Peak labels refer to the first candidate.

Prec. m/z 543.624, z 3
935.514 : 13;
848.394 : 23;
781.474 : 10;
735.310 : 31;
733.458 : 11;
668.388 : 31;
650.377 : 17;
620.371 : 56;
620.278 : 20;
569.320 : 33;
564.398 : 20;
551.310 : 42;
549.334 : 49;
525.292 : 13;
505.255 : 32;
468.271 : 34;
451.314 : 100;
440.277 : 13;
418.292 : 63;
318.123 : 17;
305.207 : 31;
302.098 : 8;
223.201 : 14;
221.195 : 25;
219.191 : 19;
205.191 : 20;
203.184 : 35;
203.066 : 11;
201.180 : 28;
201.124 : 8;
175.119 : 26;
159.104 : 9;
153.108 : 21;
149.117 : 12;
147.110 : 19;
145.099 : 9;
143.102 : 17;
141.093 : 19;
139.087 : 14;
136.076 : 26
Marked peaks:
- y1+ +R, 175.119
- y4+ +AVC(cam), 505.255
- y5+ +N(deam), 620.278
- y6+ +D, 735.310
- y7+ +L, 848.394
- b1+ +(itraq8)-Y, 468.271
- b2+ +T, 569.320
- b3+ +V, 668.388
- b4+ +I, 781.474
- y2-NH3+, 318.123
- b2-H2O+, 551.310
- b3-H2O+, 650.377
- a1+, 440.277
- internal DN(deam)A, 302.098
- Imm-Y, 136.076
First choice: (itraq8)-YTVILDN(deam)AVC(cam)R
Match confidence: firm
Calculated monoisotopic mass: 1627.8546 Da
Intensity explained: 36%
Bonds covered: 8 of 10
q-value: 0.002
Residues the ladder does not order: A8-C10

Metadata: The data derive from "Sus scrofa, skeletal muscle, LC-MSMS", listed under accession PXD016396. Organism of origin: Sus scrofa domesticus. Weaned piglets were fed a control diet (1.31% lysine), a lysine-deficient diet (0.83%), or a lysine-deficient diet followed by rescue with the control level, to test whether satellite cells and the mTORC1 pathway mediate lysine-driven muscle growth. Longissimus dorsi muscle from day 28 was analysed by 8-plex iTRAQ proteomics, with the three diet groups multiplexed in each run. Sample conditions: run type: fraction series; strain: Duroc x Landrace x Large White crossbred; material: longissimus dorsi skeletal muscle; multiplexed diets: control (1.31% lysine), lysine deficiency (0.83% lysine), lysine rescue, pooled reference; fraction: 14. Cleavage enzyme: trypsin. The fragmentation method was HCD, and the measurements were made on Orbitrap Fusion.